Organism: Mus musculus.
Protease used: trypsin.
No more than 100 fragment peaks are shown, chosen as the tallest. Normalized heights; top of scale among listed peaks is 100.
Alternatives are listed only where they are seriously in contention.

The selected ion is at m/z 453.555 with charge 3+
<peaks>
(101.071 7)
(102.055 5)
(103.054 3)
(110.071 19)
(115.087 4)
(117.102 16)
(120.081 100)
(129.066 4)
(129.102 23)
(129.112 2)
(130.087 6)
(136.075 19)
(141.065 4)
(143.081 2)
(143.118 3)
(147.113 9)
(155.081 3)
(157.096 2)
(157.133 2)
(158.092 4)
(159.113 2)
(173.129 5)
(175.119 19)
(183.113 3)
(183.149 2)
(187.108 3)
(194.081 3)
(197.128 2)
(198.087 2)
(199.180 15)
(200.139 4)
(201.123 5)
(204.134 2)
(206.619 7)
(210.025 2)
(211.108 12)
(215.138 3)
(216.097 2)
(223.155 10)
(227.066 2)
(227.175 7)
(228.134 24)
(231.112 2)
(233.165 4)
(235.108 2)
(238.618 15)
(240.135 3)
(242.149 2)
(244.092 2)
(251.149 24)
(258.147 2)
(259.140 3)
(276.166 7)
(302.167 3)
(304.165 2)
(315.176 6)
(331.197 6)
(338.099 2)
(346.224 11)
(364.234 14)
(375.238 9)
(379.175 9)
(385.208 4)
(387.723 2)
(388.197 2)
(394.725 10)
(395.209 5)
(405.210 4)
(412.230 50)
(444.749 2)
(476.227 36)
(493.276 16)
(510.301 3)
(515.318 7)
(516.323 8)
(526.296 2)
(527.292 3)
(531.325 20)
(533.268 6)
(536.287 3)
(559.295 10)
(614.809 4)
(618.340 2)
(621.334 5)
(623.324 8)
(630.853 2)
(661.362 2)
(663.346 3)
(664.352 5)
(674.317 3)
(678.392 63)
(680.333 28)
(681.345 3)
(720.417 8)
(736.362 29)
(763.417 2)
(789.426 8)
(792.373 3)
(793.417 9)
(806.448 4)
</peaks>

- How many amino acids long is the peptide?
  11 residues in total.

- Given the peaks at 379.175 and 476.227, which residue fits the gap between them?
  Gap of 97.052 observed, consistent with residue mass 97.053 for proline (P).

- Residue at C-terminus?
  Arginine [R].

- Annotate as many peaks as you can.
  101.071 = immonium Q | 102.055 = immonium E | 110.071 = immonium H | 120.081 = immonium F | 129.112 = immonium R | 158.092 = y1-NH3 | 175.119 = y1 | 206.619 = y4-CH4SO++ | 223.155 = a2 | 238.618 = y4++ | 251.149 = b2 | 302.167 = b5-H2O++ | 315.176 = y3-CH4SO | 346.224 = b3-H2O | 364.234 = b3 | 379.175 = y3 | 412.230 = y4-CH4SO | 476.227 = y4 | 493.276 = b4 | 559.295 = y5-CH4SO | 621.334 = b5 | 736.362 = b6

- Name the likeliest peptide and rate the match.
  #1 HLIEQDFPGM[+15.9949]R 99%

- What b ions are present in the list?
  b2, b3, b4, b5 and b6.